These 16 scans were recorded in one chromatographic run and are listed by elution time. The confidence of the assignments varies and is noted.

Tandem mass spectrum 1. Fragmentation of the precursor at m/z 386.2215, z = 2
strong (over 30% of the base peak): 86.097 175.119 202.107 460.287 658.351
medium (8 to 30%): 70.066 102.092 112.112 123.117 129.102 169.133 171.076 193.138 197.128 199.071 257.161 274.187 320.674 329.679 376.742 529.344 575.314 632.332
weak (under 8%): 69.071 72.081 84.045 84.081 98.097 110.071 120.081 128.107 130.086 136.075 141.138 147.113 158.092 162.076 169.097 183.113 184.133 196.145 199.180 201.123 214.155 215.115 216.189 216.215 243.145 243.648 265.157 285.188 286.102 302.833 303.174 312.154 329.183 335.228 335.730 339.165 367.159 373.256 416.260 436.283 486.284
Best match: [Delta:H(2)C(2)]-IGDSVVR, probability 0.75
Neutral mass: 770.428 Da
Peaks accounted for: {"175.119": "y1+", "274.187": "y2+", "373.256": "y3+", "460.287": "y4+", "575.314": "y5+", "632.332": "y6+", "197.128": "b2+", "312.154": "b3+", "158.092": "y1-NH3+", "257.161": "y2-NH3+", "112.112": "a1+", "169.133": "a2+", "72.081": "V immonium", "86.097": "L/I immonium"}

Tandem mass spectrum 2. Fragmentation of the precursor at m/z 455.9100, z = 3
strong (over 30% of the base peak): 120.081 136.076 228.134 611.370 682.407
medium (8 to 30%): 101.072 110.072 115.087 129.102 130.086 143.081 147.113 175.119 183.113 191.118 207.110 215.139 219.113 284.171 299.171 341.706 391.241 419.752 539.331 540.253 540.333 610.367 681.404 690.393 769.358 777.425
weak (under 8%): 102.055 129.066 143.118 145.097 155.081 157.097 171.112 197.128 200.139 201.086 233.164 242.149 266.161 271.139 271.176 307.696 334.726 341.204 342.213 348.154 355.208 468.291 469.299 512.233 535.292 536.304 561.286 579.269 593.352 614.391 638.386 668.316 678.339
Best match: FAELQSPNK[Carbamidomethyl]FK, probability 0.70
Neutral mass: 1364.708 Da
Peaks accounted for: {"147.113": "y1+", "690.393": "y5+", "777.425": "y6+", "219.113": "b2+", "348.154": "b3+", "129.102": "y1-H2O+", "130.086": "y1-NH3+", "191.118": "a2+", "101.072": "Q immonium", "102.055": "E immonium", "120.081": "F immonium"}

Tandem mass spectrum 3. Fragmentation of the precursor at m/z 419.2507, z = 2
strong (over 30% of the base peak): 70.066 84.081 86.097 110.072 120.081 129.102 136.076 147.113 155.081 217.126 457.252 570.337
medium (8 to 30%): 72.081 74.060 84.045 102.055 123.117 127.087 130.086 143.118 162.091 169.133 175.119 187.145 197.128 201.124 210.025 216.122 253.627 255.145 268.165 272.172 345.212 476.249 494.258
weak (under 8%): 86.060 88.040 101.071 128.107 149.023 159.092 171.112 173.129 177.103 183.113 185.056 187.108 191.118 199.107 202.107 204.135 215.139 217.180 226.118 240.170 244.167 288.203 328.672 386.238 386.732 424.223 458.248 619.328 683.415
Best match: [Delta:H(2)C(2)]-AGLLGQPR, probability 0.80
Neutral mass: 836.487 Da
Peaks accounted for: {"175.119": "y1+", "272.172": "y2+", "457.252": "y4+", "570.337": "y5+", "683.415": "y6+", "155.081": "b2+", "268.165": "b3+", "255.145": "y2-NH3+", "127.087": "a2+", "240.170": "a3+", "70.066": "P immonium", "84.045": "Q-NH3 immonium", "86.097": "L/I immonium", "101.071": "Q immonium"}

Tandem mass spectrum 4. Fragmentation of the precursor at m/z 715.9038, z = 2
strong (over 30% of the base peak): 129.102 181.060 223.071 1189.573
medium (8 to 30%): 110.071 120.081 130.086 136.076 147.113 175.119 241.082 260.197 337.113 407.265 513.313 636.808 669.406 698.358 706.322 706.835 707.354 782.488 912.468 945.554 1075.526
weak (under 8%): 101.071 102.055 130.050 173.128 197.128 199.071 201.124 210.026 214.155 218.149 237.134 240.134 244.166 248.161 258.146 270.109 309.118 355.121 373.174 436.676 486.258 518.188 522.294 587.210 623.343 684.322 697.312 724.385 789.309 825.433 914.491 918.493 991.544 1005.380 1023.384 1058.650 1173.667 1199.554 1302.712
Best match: KEDLYLK[Formyl]PIQR, probability 0.40
Neutral mass: 1429.793 Da
Peaks accounted for: {"175.119": "y1+", "513.313": "y4+", "669.406": "y5+", "782.488": "y6+", "945.554": "y7+", "1058.650": "y8+", "1173.667": "y9+", "1302.712": "y10+", "258.146": "b2+", "373.174": "b3+", "486.258": "b4+", "918.493": "b7+", "240.134": "b2-H2O+", "101.071": "Q immonium", "102.055": "E immonium", "136.076": "Y immonium"}

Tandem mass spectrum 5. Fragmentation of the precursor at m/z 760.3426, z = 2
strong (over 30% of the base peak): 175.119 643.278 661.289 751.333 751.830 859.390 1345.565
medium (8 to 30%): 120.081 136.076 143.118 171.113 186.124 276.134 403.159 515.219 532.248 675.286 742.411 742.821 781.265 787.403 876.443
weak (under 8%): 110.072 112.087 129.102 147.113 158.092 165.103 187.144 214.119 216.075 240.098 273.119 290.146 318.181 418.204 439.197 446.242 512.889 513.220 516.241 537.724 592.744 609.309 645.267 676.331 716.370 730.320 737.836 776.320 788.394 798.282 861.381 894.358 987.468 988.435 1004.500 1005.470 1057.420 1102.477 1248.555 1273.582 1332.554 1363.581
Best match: AVFQYIDENQDR, carrying a sodium ion in place of a proton (+21.982 Da) at an undetermined site, probability 0.90
Protein: Cytosolic non-specific dipeptidase (Cndp2, Q9D1A2)
Residues: 6-17
Taxon: Mus musculus
Neutral mass: 1518.671 Da
Peaks accounted for: {"175.119": "y1+", "290.146": "y2+", "418.204": "y3+", "532.248": "y4+", "661.289": "y5+", "537.724": "y8++", "675.286": "y10++", "171.113": "b2+", "318.181": "b3+", "446.242": "b4+", "609.309": "b5+", "859.390": "b7+", "988.435": "b8+", "1102.477": "b9+", "1345.565": "b11+", "158.092": "y1-NH3+", "273.119": "y2-NH3+", "515.219": "y4-NH3+", "643.278": "y5-H2O+", "781.265": "y6-NH3+", "894.358": "y7-NH3+", "1057.420": "y8-NH3+", "592.744": "y9-H2O++", "1332.554": "y10-NH3+", "143.118": "a2+", "751.333": "precursor-H2O++", "751.830": "precursor-NH3++", "276.134": "internal FQ", "439.197": "internal FQY", "112.087": "R-NH3 immonium", "120.081": "F immonium", "136.076": "Y immonium"}

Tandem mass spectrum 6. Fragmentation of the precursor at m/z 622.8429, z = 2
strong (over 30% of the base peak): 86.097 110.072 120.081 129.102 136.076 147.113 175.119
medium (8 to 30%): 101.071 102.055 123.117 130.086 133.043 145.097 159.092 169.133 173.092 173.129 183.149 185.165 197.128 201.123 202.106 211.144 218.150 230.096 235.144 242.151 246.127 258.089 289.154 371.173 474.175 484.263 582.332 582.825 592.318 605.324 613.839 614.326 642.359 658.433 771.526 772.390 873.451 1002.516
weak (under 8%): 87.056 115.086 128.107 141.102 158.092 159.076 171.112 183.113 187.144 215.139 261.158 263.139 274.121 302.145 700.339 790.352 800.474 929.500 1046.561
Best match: [Acetyl]-RC[Carbamidomethyl]DIIIISGR, probability 0.50
Neutral mass: 1243.671 Da
Peaks accounted for: {"175.119": "y1+", "658.433": "y6+", "1046.561": "y9+", "474.175": "b3+", "700.339": "b5+", "158.092": "y1-NH3+", "302.145": "y3-NH3+", "613.839": "precursor-H2O++", "614.326": "precursor-NH3++", "86.097": "L/I immonium", "133.043": "C(cam) immonium"}

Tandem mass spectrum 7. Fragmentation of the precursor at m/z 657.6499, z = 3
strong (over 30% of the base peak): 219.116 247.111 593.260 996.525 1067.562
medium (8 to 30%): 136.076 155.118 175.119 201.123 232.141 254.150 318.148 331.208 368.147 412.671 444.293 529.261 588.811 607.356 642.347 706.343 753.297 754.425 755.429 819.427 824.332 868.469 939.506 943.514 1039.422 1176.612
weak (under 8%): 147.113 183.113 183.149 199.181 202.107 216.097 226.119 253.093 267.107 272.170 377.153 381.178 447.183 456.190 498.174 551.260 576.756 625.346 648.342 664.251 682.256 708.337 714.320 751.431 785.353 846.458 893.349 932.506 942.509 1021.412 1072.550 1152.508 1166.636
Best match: [Acetyl]-HC[Carbamidomethyl]ASPSAASQLILPDSM[Oxidation]K, probability 0.70
Neutral mass: 1969.928 Da
Peaks accounted for: {"147.113": "y1+", "381.178": "y3+", "593.260": "y5+", "706.343": "y6+", "819.427": "y7+", "932.506": "y8+", "498.174": "b4+", "682.256": "b6+", "753.297": "b7+", "377.153": "b7++", "824.332": "b8+", "412.671": "b8++", "456.190": "b9++", "1039.422": "b10+", "1152.508": "b11+", "576.756": "b11++", "529.261": "y5-CH4SO+", "642.347": "y6-CH4SO+", "755.429": "y7-CH4SO+", "664.251": "b6-H2O+", "368.147": "b7-H2O++", "893.349": "b9-H2O+", "447.183": "b9-H2O++", "1021.412": "b10-H2O+"}

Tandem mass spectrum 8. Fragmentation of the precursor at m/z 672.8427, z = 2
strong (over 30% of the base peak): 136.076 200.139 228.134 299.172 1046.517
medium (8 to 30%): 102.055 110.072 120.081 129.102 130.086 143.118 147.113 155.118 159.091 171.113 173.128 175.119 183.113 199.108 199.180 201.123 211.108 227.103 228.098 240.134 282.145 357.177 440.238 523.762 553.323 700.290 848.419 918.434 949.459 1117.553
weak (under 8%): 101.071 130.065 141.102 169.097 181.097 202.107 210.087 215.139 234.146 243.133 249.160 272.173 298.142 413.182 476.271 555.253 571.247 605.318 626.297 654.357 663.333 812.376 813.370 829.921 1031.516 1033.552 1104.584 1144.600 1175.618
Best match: NLAPTWE[Carbamidomethyl]ELSK, probability 0.60
Neutral mass: 1343.671 Da
Peaks accounted for: {"147.113": "y1+", "234.146": "y2+", "476.271": "y4+", "848.419": "y6+", "949.459": "y7+", "1046.517": "y8+", "523.762": "y8++", "1117.553": "y9+", "228.134": "b2+", "299.172": "b3+", "129.102": "y1-H2O+", "130.086": "y1-NH3+", "211.108": "b2-NH3+", "282.145": "b3-NH3+", "200.139": "a2+", "141.102": "internal AP-CO", "169.097": "internal AP", "171.113": "internal PT-CO", "173.128": "internal LS-CO", "181.097": "internal PT-H2O", "183.113": "internal LS-H2O", "199.108": "internal PT", "201.123": "internal LS", "215.139": "internal EL-CO", "243.133": "internal EL", "700.290": "internal PTWE[Carbamidomethyl]E", "102.055": "E immonium", "159.091": "W immonium"}

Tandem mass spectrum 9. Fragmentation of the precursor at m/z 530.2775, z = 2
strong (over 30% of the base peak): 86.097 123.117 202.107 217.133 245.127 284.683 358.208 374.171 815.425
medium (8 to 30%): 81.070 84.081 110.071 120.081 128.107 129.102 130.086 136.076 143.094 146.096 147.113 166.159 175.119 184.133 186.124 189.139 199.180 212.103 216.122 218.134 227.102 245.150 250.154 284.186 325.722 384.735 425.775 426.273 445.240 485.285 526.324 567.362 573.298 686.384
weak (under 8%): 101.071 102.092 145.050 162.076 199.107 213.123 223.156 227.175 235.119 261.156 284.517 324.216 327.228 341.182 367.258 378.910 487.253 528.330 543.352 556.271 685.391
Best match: [Delta:H(2)C(2)]-FAELQSPNK, probability 0.85
Calculated monoisotopic mass: 1058.5397 Da
Share of listed intensity explained: 45%
Protein: Cytosolic non-specific dipeptidase (Cndp2, Q9D1A2)
Residues: 365-373
Taxon: Mus musculus
Neutral mass: 1058.540 Da
Peaks accounted for: {"147.113": "y1+", "261.156": "y2+", "358.208": "y3+", "445.240": "y4+", "573.298": "y5+", "686.384": "y6+", "815.425": "y7+", "245.127": "b2+", "374.171": "b3+", "487.253": "b4+", "129.102": "y1-H2O+", "130.086": "y1-NH3+", "341.182": "y3-NH3+", "556.271": "y5-NH3+", "146.096": "a1+", "217.133": "a2+", "84.081": "K-NH3 immonium", "86.097": "L/I immonium", "101.071": "Q immonium", "120.081": "F immonium", "218.134": "a2+ isotope"}

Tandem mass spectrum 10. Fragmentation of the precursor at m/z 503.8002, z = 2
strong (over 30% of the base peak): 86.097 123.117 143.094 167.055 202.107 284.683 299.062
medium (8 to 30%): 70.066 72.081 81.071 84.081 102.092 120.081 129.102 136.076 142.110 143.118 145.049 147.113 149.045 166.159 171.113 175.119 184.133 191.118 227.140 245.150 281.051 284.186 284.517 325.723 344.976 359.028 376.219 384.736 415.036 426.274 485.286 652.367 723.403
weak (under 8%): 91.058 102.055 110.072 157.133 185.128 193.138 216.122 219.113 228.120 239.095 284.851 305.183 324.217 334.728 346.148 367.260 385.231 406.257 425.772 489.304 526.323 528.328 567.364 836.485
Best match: GLIAYIAGTK, probability 0.98
Calculated monoisotopic mass: 1005.5859 Da
Share of listed intensity explained: 25%
Protein: N-acetylglucosamine-6-phosphate deacetylase (Amdhd2, Q8JZV7)
Residues: 317-326
Taxon: Mus musculus
Neutral mass: 1005.586 Da
Peaks accounted for: {"147.113": "y1+", "305.183": "y3+", "376.219": "y4+", "489.304": "y5+", "652.367": "y6+", "723.403": "y7+", "836.485": "y8+", "171.113": "b2+", "129.102": "y1-H2O+", "143.118": "a2+", "84.081": "K-NH3 immonium", "86.097": "L/I immonium", "136.076": "Y immonium"}

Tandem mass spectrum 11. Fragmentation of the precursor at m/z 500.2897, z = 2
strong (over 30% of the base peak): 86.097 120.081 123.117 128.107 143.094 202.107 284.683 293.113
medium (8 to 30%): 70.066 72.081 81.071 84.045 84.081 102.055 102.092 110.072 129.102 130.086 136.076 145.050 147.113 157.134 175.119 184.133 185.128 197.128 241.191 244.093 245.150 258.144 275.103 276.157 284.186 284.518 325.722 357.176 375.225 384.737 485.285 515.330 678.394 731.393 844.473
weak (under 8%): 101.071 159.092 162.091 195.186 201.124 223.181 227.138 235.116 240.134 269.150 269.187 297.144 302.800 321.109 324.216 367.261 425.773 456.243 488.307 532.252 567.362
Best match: [Acetyl]-LLDQIVEK, probability 0.70
Neutral mass: 998.565 Da
Peaks accounted for: {"147.113": "y1+", "276.157": "y2+", "375.225": "y3+", "488.307": "y4+", "731.393": "y6+", "844.473": "y7+", "269.187": "b2+", "129.102": "y1-H2O+", "130.086": "y1-NH3+", "258.144": "y2-H2O+", "128.107": "a1+", "241.191": "a2+", "357.176": "internal LDQ", "456.243": "internal DQIV", "72.081": "V immonium", "84.045": "E-H2O immonium", "84.081": "K-NH3 immonium", "86.097": "L/I immonium", "101.071": "Q immonium", "102.055": "E immonium"}

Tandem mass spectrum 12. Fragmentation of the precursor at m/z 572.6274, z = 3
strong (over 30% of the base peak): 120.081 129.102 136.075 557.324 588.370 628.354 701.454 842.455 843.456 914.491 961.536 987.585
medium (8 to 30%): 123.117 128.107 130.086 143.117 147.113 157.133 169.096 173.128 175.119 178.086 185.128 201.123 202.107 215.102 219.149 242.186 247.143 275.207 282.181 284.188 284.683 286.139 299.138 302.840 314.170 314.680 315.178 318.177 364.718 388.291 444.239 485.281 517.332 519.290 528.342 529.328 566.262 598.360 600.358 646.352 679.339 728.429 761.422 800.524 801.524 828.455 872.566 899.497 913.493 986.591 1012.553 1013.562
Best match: M[Oxidation]LAAYLYEVSQLK[Carbamidomethyl]N, probability 0.30
Neutral mass: 1714.860 Da
Peaks accounted for: {"318.177": "y2+", "646.352": "y5+", "566.262": "b5+", "679.339": "b6+", "314.680": "y5-H2O++", "136.075": "Y immonium"}

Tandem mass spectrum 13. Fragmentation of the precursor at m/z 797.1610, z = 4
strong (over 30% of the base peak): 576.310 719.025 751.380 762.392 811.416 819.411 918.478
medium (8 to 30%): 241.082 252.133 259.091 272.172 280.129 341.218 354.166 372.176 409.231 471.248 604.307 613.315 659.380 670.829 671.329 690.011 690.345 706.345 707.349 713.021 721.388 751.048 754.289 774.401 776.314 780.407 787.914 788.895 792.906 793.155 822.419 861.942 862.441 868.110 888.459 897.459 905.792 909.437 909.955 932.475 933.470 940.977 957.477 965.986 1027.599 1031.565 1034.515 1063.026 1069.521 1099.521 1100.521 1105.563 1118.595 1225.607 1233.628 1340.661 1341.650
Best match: [Acetyl]-ESIVLHGATLQEHTC[Carbamidomethyl]VLHSIVGWGSTVGR, probability 0.85
Calculated monoisotopic mass: 3184.6088 Da
Share of listed intensity explained: 49%
Protein: Mannose-1-phosphate guanylyltransferase regulatory subunit alpha (Gmppa, Q922H4)
Residues: 321-349
Taxon: Mus musculus
Neutral mass: 3184.615 Da
Peaks accounted for: {"576.310": "y6+", "762.392": "y7+", "819.411": "y8+", "918.478": "y9+", "1031.565": "y10+", "1118.595": "y11+", "933.470": "y17++", "822.419": "y23+++", "868.110": "y24+++", "905.792": "y25+++", "259.091": "b2+", "372.176": "b3+", "471.248": "b4+", "721.388": "b6+", "909.437": "b16++", "965.986": "b17++", "1034.515": "b18++", "690.011": "b18+++", "719.025": "b19+++", "241.082": "b2-H2O+", "354.166": "b3-H2O+", "932.475": "b9-H2O+", "957.477": "b17-NH3++", "1069.521": "b19-NH3++", "792.906": "precursor-NH3++++", "690.345": "b18+++ isotope", "793.155": "precursor-NH3++++ isotope"}

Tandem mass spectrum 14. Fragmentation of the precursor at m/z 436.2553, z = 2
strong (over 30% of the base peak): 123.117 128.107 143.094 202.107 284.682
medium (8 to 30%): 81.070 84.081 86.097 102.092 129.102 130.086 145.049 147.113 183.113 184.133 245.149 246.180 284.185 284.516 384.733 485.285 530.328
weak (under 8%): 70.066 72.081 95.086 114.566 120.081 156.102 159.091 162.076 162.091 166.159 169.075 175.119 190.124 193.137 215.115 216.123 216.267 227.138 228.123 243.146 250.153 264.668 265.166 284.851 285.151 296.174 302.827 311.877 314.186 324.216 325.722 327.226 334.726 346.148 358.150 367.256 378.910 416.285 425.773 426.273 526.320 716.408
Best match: [Acetyl]-LWNGLVK, probability 0.75
Neutral mass: 870.496 Da
Peaks accounted for: {"147.113": "y1+", "246.180": "y2+", "416.285": "y4+", "530.328": "y5+", "716.408": "y6+", "156.102": "b1+", "129.102": "y1-H2O+", "130.086": "y1-NH3+", "128.107": "a1+", "314.186": "a2+", "358.150": "internal WNG", "72.081": "V immonium", "84.081": "K-NH3 immonium", "86.097": "L/I immonium", "159.091": "W immonium"}

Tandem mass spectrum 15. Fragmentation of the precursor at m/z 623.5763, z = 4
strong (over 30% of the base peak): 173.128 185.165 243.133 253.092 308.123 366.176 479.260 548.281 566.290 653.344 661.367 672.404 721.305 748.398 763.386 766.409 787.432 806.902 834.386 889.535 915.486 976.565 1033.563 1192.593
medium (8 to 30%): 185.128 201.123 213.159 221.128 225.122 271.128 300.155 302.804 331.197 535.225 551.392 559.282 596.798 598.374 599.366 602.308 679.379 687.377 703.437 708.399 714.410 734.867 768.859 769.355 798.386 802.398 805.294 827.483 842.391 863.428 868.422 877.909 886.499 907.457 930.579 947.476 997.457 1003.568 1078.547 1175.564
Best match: DHLLSISLSGYINYLDKNNPSK, probability 0.99
Calculated monoisotopic mass: 2490.2755 Da
Share of listed intensity explained: 48%
Protein: WD repeat-containing protein 1 (Wdr1, O88342)
Residues: 290-311
Taxon: Mus musculus
Neutral mass: 2490.276 Da
Peaks accounted for: {"331.197": "y3+", "559.282": "y5+", "687.377": "y6+", "802.398": "y7+", "915.486": "y8+", "1078.547": "y9+", "1192.593": "y10+", "596.798": "y10++", "653.344": "y11++", "734.867": "y12++", "763.386": "y13++", "806.902": "y14++", "253.092": "b2+", "366.176": "b3+", "479.260": "b4+", "566.290": "b5+", "679.379": "b6+", "766.409": "b7+", "1175.564": "y10-NH3+", "798.386": "y14-NH3++", "548.281": "b5-H2O+", "661.367": "b6-H2O+", "748.398": "b7-H2O+", "173.128": "internal LS-CO", "201.123": "internal LS", "308.123": "internal SGY"}

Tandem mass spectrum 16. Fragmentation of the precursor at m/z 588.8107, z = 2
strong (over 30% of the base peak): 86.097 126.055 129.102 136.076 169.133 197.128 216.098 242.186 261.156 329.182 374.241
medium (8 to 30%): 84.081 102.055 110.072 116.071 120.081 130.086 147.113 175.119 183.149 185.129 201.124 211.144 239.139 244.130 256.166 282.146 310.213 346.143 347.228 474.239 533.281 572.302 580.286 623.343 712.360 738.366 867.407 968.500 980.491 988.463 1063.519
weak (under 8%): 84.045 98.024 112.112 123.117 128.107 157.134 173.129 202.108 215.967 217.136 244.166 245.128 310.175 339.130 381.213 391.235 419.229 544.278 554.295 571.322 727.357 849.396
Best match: [Delta:H(2)C(2)]-LGLEDFESLK, probability 0.80
Neutral mass: 1175.607 Da
Peaks accounted for: {"147.113": "y1+", "347.228": "y3+", "623.343": "y5+", "738.366": "y6+", "867.407": "y7+", "980.491": "y8+", "197.128": "b2+", "310.213": "b3+", "129.102": "y1-H2O+", "130.086": "y1-NH3+", "242.186": "y2-H2O+", "849.396": "y7-H2O+", "112.112": "a1+", "169.133": "a2+", "84.045": "E-H2O immonium", "84.081": "K-NH3 immonium", "86.097": "L/I immonium", "102.055": "E immonium", "120.081": "F immonium"}

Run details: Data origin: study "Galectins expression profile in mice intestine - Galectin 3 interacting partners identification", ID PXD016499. Biological source: Mus musculus. Jejunum enterocyte lysates (Triton X-100/NP40); lactose-agarose pull-down with on-bead trypsin/LysC digestion, or Gal3-His Ni-NTA pull-down, SDS-PAGE band, in-gel digestion, StageTip desalting; nanoLC-MS/MS on Q Exactive HF-X or Orbitrap Fusion. Sample details: strain: C57BL/6; material: jejunum enterocytes. Proteolysis: trypsin. Acquired with HCD fragmentation.